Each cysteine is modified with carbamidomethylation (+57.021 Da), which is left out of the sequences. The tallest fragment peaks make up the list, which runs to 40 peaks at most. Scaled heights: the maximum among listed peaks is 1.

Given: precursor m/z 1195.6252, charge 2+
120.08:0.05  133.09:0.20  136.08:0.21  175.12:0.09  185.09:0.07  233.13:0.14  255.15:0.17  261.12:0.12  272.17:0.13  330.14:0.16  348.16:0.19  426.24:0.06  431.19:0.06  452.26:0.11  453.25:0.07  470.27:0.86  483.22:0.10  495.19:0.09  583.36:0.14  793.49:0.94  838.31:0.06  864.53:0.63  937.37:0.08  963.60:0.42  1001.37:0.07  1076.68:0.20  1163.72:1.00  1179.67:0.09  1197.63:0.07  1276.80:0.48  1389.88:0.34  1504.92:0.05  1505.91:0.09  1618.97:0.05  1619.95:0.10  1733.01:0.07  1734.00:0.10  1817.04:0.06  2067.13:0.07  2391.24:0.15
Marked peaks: y(1) +R (175.12), y(2) +P (272.17), y(4) +PT (470.27), y(5) +I (583.36), y(7) +PL (793.49), y(8) +A (864.53), y(9) +V (963.60), y(10) +L (1076.68), y(11) +S (1163.72), y(12) +I (1276.80), y(13) +L (1389.88), y(14) +D (1504.92), y(16) +NN (1733.01), b(2) +YP (261.12), b(3) +S (348.16), b(8) (1001.37), y(2)-NH3 (255.15), y(4)-H2O (452.26), y(4)-NH3 (453.25), b(3)-H2O (330.14), b(8)-CH4SO (937.37), a(2) (233.13), int PS (185.09), int PSYM[Oxidation] (495.19), Y immonium (136.08), y(14) isotope (1505.91)
Interpretation: YPSYM[Oxidation]NNDLISLVAPLIPTPR
How sure: 99%
Modified residues: oxidation on M5; Elemental formula: C109H172N26O32S; Monoisotopic mass: 2389.2352 Da; Share of listed intensity explained: 85%; Backbone bonds with an ion: 15 of 20; Order not fixed by the main ion series: Y1-P2, Y4-M5, P15-L16, P18-T19

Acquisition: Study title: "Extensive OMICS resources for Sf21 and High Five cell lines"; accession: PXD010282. Organisms in this study: Spodoptera frugiperda and Trichoplusia ni. Sample conditions: strain: Sf21; material: cells; extract: tryptic peptides, high pH reversed-phase prefractionated; method: MaxQuant Andromeda peak list, HCD FTMS. The protein sample was treated with trypsin for digestion. Fragments with a clear isotope pattern were recalculated as singly charged ions.